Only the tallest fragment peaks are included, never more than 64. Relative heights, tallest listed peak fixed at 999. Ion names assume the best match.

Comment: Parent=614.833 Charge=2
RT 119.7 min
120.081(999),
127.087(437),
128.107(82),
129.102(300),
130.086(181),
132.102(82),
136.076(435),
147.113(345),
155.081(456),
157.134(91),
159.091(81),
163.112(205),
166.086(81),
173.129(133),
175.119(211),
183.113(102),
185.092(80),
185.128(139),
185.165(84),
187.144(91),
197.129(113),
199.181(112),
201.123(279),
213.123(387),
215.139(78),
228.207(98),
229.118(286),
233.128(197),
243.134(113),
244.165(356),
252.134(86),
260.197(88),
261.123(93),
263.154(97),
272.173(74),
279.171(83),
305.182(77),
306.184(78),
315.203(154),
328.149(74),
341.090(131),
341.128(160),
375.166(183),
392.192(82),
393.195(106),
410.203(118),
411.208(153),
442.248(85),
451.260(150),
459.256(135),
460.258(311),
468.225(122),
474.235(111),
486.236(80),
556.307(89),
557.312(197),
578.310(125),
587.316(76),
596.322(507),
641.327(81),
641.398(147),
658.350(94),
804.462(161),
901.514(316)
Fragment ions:
147.113,y1
244.165,y2
315.203,y3
641.398,y6
804.462,y7
901.514,y8
451.260,y8++
213.123,b2
328.149,b3
129.102,y1-H2O
130.086,y1-NH3
556.307,y10-H2O++
185.128,a2
375.166,PYN internal
474.235,PYNV internal
587.316,PYNVL internal
136.076,immonium Y
Putative peptide: [Acetyl]-GLDPYNVLAPK
How sure: 0.75
Competing matches: another sequence or form [0.25]

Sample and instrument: The specimen is from Homo sapiens. Sample details: strain: MOLM-14; material: cells; genotype: NRAS G12C; extract: multiplexed kinase inhibitor bead enrichment. Protease: trypsin. MS/MS on Q Exactive HF, fragmentation by HCD.